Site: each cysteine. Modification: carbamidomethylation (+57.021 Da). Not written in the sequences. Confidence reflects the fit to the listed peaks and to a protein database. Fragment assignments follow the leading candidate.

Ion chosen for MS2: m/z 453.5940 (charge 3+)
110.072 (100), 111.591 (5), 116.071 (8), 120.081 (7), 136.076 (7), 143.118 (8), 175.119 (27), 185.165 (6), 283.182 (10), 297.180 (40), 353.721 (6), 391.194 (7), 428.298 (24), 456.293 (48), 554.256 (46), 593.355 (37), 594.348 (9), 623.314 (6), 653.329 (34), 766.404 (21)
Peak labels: y1 +R (175.119) | y3 +SE (391.194) | y4 +Y (554.256) | y5 +V (653.329) | y6 +L (766.404) | b4 (456.293) | b5 +H (593.355) | b5++ (297.180) | b6++ +L (353.721) | b2-NH3++ (120.081) | a4 (428.298) | imm. H (110.072) | imm. Y (136.076)
Putative peptide: RVTVHLVYSER [very high]
Mods: none; Monoisotopic mass: 1357.7466 Da; Precursor mass error: +9.9 ppm; Matched intensity: 89%; Bond coverage: 6 of 10; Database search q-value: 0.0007; Protein match: Uncharacterized protein C17orf78 homolog (Gm11437, Q5QR91); Residues: 79-89; Residues the ladder does not order: R1-V4, S9-E10

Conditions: The sample was taken from Mus musculus. The proteins had been digested by trypsin. The experiment used Q Exactive as its mass spectrometer.